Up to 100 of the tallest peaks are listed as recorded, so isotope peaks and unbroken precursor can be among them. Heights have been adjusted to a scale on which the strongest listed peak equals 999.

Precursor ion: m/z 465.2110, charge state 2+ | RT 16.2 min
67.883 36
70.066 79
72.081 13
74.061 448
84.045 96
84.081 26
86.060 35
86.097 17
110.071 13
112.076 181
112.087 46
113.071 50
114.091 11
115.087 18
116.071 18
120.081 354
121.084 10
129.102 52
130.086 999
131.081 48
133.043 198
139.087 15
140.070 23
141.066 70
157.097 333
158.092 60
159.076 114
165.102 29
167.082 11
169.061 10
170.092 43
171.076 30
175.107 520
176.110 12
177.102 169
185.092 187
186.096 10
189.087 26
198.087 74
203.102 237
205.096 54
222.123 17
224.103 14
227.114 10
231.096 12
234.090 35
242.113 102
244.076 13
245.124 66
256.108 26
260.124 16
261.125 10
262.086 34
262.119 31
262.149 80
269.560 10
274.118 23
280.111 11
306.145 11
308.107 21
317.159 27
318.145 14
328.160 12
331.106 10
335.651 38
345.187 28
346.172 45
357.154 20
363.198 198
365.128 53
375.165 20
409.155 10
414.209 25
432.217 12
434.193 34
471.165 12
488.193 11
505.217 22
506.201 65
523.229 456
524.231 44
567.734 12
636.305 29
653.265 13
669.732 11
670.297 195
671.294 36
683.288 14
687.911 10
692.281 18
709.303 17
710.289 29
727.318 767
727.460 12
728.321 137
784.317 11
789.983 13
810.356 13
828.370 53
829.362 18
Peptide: TTGFC[+57.0215]TSR (99%)
Modified residues: carbamidomethylation on C5
Elemental formula: C37H60N12O14S
Bond coverage: 6 of 7
Source protein: Collagen alpha-1(XI) chain (Col11a1, P20909)
Order not fixed by the main ion series: S7-R8
Peak labels: 262.149 is y2 | 363.198 is y3 | 523.229 is y4 | 262.119 is y4++ | 670.297 is y5 | 335.651 is y5++ | 727.318 is y6 | 828.370 is y7 | 203.102 is b2 | 260.124 is b3 | 158.092 is y1-NH3 | 245.124 is y2-NH3 | 345.187 is y3-H2O | 346.172 is y3-NH3 | 505.217 is y4-H2O | 506.201 is y4-NH3 | 653.265 is y5-NH3 | 709.303 is y6-H2O | 710.289 is y6-NH3 | 810.356 is y7-H2O | 185.092 is b2-H2O | 242.113 is b3-H2O | 74.061 is a1 | 175.107 is a2 | 131.081 is internal TG-CO | 141.066 is internal TG-H2O | 159.076 is internal TG | 171.076 is internal TS-H2O | 177.102 is internal GF-CO | 189.087 is internal TS | 205.096 is internal GF | 234.090 is internal C[+57.0215]T-CO | 244.076 is internal C[+57.0215]T-H2O | 262.086 is internal C[+57.0215]T | 280.111 is internal FC[+57.0215]-CO | 306.145 is internal TGF | 308.107 is internal FC[+57.0215] | 365.128 is internal GFC[+57.0215] | 409.155 is internal FC[+57.0215]T | 112.087 is Imm-R-NH3 | 120.081 is Imm-F | 133.043 is Imm-C(cam) | 121.084 is Imm-F iso1 | 176.110 is a2 iso1 | 186.096 is b2-H2O iso1 | 524.231 is y4 iso1 | 728.321 is y6 iso1

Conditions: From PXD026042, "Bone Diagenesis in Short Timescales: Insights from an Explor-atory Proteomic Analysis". Organism(s): Rattus rattus. The sample: material: limb bone; extract: acid-insoluble guanidine hydrochloride extract. Protease used: trypsin. What were the spectra measured on? Q Exactive HF.